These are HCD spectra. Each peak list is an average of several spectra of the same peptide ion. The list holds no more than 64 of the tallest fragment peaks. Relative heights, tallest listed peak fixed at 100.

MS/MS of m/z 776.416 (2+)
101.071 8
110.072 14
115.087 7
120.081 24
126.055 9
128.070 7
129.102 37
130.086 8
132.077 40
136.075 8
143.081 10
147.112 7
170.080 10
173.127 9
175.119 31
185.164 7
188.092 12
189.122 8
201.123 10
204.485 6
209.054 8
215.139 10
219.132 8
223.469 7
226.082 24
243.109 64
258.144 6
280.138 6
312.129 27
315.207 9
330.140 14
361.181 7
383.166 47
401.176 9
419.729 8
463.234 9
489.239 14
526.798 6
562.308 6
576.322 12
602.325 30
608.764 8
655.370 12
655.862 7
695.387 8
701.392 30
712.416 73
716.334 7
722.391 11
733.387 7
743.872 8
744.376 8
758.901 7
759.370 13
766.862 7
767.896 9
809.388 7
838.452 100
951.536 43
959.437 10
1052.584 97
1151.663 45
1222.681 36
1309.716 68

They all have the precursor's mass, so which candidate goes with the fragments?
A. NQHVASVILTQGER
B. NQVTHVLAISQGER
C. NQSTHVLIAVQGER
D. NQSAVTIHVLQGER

D

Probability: 99%
Identified fragments: 101.071 -> Imm-Q, 110.072 -> Imm-H, 173.127 -> int VT-CO, 175.119 -> y1, 201.123 -> int VT, 215.139 -> int TI, 226.082 -> b2-NH3, 243.109 -> b2, 258.144 -> int SAV, 312.129 -> b3-H2O, 330.140 -> b3, 361.181 -> y3, 383.166 -> b4-H2O, 401.176 -> b4, 419.729 -> y7^2, 489.239 -> y4, 526.798 -> y9^2, 576.322 -> y10^2, 602.325 -> y5, 655.370 -> y12^2, 655.862 -> y12^2 M+1, 701.392 -> y6, 767.896 -> prec-NH3^2, 838.452 -> y7, 951.536 -> y8, 1052.584 -> y9, 1151.663 -> y10, 1222.681 -> y11, 1309.716 -> y12